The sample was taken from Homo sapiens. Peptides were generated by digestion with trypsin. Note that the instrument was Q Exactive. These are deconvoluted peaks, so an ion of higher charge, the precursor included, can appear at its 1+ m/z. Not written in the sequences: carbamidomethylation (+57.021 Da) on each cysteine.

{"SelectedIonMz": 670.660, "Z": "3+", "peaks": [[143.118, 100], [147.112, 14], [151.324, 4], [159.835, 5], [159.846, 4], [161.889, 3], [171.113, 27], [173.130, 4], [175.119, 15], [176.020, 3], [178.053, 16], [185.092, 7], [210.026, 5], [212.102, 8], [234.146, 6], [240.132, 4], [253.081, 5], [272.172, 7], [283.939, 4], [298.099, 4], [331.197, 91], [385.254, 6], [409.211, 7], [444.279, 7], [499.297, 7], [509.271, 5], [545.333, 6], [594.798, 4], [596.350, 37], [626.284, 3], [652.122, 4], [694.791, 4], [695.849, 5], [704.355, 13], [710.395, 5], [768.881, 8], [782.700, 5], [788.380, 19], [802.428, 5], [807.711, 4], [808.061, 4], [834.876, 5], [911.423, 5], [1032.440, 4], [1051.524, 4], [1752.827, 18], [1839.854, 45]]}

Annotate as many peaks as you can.
147.112 = y(1); 234.146 = y(2); 331.197 = y(3); 444.279 = y(4); 545.333 = y(5); 802.428 = y(7); 704.355 = y(12)(2+); 768.881 = y(13)(2+); 1752.827 = y(15); 1839.854 = y(16); 171.113 = b(2); 695.849 = y(12)-NH3(2+); 911.423 = y(16)-H2O(2+); 240.132 = b(3)-H2O; 143.118 = a(2); 185.092 = internal-PS

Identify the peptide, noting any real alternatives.
AVSSEETNDFKQETLPSK [confident, 99%]

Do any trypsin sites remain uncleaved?
The chain stayed uncut after K11, which makes 1.

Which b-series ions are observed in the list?
b2.